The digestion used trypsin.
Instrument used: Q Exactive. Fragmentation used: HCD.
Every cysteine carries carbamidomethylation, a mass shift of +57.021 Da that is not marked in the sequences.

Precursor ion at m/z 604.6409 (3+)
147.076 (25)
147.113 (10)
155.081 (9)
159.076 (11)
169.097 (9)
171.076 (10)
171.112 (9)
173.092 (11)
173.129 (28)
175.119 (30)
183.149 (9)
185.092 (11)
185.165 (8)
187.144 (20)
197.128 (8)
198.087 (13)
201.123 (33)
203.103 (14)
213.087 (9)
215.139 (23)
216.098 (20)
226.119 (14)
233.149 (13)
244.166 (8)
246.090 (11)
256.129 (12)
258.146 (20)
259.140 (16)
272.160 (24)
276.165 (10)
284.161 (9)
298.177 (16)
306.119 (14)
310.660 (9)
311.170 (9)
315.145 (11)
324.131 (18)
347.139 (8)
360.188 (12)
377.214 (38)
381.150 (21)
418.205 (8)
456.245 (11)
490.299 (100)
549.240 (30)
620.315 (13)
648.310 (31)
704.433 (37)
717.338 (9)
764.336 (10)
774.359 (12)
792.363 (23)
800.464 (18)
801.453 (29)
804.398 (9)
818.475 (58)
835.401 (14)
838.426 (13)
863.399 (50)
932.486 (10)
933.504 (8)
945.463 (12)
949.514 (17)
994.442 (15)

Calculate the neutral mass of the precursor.
First m/z − 1.00728, then × 3: 1810.901 Da.

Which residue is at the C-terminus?
Residue: arginine (R).

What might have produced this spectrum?
1. ADHGPAVSGAMNTIITTR - firm

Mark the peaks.
y4 = 490.299 | y7 = 818.475 | b10 = 863.399 | y3 = 377.214 | y6 = 704.433 | b7 = 648.310 | b6 = 549.240 | y1 = 175.119 | y7-NH3 = 801.453 | internal TI = 215.139 | b9 = 792.363 | b4 = 381.150 | internal NT = 216.098 | internal TI-CO = 187.144 | internal AVS = 258.146 | b3 = 324.131 | y7-H2O = 800.464 | y8 = 949.514 | y2-NH3 = 259.140 | b11 = 994.442 | internal TT = 203.103 | b3-H2O = 306.119 | a10 = 835.401 | internal GPA = 226.119 | internal NT-H2O = 198.087 | a7 = 620.315 | b9-H2O = 774.359 | y3-NH3 = 360.188 | internal MN = 246.090 | internal TT-H2O = 185.092 | a2 = 159.076 | y8-NH3 = 932.486 | y2 = 276.165 | internal AV = 171.112 | internal GP = 155.081 | b8-H2O = 717.338 | internal PA = 169.097 | internal TI-H2O = 197.128 | internal MNT = 347.139

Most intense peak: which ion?
m/z 490.299 is y4: the last 4 residues (ITTR), charge 1+.

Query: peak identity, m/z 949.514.
Ion y8 is the peak at m/z 949.514: the last 8 residues (MNTIITTR), charge 1+.

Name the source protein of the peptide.
ATP citrate synthase (MMYC01_202379, A0A175W850), residues 448 to 465.